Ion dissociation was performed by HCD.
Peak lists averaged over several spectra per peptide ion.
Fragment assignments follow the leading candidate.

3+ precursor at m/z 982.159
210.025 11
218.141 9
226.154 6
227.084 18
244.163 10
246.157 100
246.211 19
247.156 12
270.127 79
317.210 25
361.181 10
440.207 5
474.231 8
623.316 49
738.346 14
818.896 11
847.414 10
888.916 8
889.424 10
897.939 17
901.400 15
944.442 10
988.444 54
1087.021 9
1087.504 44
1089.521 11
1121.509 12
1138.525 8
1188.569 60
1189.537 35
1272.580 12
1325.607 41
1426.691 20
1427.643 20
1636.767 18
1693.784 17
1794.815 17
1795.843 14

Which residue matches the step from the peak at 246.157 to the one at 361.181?
The residue mass of aspartate (D) is 115.027, which matches the gap of 115.024.

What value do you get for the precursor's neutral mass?
Computed: 2943.455 Da. Method: (m/z − 1.00728) × 3.

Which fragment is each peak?
y(2) at 246.157; y(3) at 361.181; y(5) at 623.316; y(6) at 738.346; y(7) at 901.400; y(8) at 988.444; y(9) at 1087.504; y(10) at 1188.569; y(11) at 1325.607; y(12) at 1426.691; y(14) at 1636.767; y(14)++ at 818.896; y(15) at 1693.784; y(15)++ at 847.414; y(16) at 1794.815; y(16)++ at 897.939; y(20)++ at 1121.509; b(2) at 246.211; y(16)-H2O++ at 888.916; y(16)-NH3++ at 889.424; y(2) isotope at 247.156; y(16) isotope at 1795.843

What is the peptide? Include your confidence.
IK[+4.0251]GVEATANFDTGPLTHTVSYDYVDAR
Match probability: 0.99
Next best: nothing close

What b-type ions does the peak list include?
b2.

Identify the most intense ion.
At m/z 246.157 the ion is y(2), which denotes the last 2 residues (AR), charge 1+.

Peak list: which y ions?
y2, y3, y5, y6, y7, y8, y9, y10, y11, y12, y14, y15, y16 and y20.

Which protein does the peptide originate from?
Vitamin B12 transporter BtuB (btuB, P06129), residues 481 to 507.